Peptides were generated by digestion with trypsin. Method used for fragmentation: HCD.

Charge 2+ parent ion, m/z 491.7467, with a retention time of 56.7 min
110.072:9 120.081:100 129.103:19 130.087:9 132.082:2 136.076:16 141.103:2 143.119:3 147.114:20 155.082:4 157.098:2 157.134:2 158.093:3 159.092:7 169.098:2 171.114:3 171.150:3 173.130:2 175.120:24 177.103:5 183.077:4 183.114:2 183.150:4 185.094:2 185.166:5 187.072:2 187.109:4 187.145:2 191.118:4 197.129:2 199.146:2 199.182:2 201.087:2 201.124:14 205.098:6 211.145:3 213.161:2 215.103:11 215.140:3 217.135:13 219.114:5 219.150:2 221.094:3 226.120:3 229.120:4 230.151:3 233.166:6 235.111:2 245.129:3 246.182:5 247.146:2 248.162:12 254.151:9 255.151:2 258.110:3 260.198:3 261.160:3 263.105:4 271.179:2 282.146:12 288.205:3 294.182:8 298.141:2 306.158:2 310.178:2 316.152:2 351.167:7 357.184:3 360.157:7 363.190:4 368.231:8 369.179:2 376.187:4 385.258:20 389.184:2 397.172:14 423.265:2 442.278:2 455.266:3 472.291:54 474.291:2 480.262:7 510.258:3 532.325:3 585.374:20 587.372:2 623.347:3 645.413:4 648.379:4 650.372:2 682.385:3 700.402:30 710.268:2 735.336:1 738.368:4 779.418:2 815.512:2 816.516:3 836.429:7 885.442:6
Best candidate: PFDLFDTK 98%
Calculated monoisotopic mass: 981.4807 Da
Bond coverage: 7 of 7
Termini: one end was not made by the enzyme
Matched peaks:
- y1, 147.114
- y2, 248.162
- y3, 363.190
- y4, 510.258
- y5, 623.347
- y6, 738.368
- y7, 885.442
- b2, 245.129
- b3, 360.157
- b6, 735.336
- y1-H2O, 129.103
- y1-NH3, 130.087
- y2-H2O, 230.151
- a2, 217.135
- int. FDL, 376.187
- immonium F, 120.081